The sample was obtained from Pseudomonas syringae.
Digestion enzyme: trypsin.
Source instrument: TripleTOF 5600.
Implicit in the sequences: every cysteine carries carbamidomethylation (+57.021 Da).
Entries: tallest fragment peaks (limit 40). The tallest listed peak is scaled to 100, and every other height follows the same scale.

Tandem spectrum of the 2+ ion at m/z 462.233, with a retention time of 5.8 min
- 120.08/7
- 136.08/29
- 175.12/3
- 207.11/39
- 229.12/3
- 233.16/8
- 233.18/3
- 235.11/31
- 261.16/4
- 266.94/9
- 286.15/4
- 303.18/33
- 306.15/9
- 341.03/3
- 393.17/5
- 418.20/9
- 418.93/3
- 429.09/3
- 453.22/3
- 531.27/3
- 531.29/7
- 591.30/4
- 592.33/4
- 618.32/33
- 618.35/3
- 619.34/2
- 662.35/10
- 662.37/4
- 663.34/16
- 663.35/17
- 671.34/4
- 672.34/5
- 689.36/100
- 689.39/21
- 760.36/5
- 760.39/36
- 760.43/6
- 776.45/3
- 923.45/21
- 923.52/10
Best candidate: YAASLDQR
Reliability: 0.99
Calculated monoisotopic mass: 922.4508 Da
Explained intensity: 71%
Bond coverage: 7 of 7
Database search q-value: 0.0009
Fragment annotation:
Imm-Y: 136.08
y1: 175.12
a2: 207.11
internal LD: 229.12
b2: 235.11
y2-NH3: 286.15
y2: 303.18
b3: 306.15
b4: 393.17
y3: 418.20
p-H2O++: 453.22
y4: 531.29
y5: 618.32
y6-H2O: 671.34
y6-NH3: 672.34
y6: 689.36
y7: 760.39
p: 923.45